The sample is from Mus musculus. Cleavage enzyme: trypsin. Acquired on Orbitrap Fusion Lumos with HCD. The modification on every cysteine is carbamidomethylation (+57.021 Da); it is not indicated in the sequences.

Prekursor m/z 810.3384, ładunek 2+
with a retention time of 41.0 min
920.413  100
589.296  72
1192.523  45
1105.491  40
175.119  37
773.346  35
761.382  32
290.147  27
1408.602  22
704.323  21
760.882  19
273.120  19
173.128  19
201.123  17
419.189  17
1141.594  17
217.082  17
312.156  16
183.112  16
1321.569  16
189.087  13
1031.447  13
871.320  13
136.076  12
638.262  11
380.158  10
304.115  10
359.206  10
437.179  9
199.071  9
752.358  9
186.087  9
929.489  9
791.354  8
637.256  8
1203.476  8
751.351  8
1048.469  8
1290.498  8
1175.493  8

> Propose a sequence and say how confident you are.
ISESGQFS[Phospho]DGLEDR, 0.99

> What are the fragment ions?
173.13 -> a2, 175.12 -> y1, 183.11 -> b2-H2O, 186.09 -> internal GQ, 189.09 -> internal SE-CO, 199.07 -> internal SE-H2O, 201.12 -> b2, 217.08 -> internal SE, 273.12 -> y2-NH3, 290.15 -> y2, 304.12 -> internal SES, 312.16 -> b3-H2O, 419.19 -> y3, 589.30 -> y5, 704.32 -> y6, 773.35 -> y7-H3PO4, 871.32 -> y7, 920.41 -> y8-H3PO4, 1048.47 -> y9-H3PO4, 1105.49 -> y10-H3PO4, 1192.52 -> y11-H3PO4, 1203.48 -> y10, 1290.50 -> y11, 1321.57 -> y12-H3PO4, 1408.60 -> y13-H3PO4

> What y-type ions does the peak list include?
y1, y2, y3, y5, y6, y7, y10 and y11.

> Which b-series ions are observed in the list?
b2.

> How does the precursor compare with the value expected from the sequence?
A theoretical m/z of 810.3329 puts the error at +6.8 ppm.

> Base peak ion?
m/z: 920.413 | Ion: y8-H3PO4 | Description: the last 8 residues (FSDGLEDR), charge 1+ after loss of phosphoric acid